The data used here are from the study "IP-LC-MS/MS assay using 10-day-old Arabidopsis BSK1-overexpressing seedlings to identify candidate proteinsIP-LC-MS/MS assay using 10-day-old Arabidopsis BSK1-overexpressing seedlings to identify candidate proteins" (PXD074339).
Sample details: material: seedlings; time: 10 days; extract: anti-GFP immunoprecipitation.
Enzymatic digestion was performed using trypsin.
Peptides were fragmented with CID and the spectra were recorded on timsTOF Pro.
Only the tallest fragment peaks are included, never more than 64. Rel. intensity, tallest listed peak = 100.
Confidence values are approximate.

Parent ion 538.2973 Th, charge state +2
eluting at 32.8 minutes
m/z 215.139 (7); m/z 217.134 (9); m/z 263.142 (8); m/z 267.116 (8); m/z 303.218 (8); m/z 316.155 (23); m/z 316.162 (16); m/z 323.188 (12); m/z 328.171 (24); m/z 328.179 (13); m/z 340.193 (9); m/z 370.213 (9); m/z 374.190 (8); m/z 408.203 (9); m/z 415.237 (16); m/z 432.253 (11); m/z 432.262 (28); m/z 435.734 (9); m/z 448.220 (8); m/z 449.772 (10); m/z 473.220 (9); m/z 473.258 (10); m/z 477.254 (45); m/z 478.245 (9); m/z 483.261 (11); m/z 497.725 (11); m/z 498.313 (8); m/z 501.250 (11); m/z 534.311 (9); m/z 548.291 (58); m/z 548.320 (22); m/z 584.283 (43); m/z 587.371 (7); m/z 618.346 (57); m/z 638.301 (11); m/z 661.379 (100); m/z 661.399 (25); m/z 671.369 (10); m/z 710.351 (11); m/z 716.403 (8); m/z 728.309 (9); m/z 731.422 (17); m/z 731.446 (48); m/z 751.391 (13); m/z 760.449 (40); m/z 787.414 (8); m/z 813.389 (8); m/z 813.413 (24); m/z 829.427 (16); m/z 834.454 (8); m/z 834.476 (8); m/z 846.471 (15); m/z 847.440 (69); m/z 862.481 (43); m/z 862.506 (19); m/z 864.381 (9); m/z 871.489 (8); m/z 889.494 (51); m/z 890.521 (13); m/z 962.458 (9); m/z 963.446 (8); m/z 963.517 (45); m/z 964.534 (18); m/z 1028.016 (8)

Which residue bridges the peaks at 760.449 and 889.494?
The difference is 129.045, which corresponds to glutamate (E), residue mass 129.043.

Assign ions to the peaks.
b3 (316.155), y4 (477.254), y5 (548.291), y6 (661.379), y7 (760.449), y8-H2O (871.489), y8 (889.494)

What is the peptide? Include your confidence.
1) SVEVIAGC[+57.0215]LK, probability 99%

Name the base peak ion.
That's y6 at m/z 661.379, in other words the last 6 residues (IAGCLK), charge 1+.

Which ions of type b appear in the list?
b3.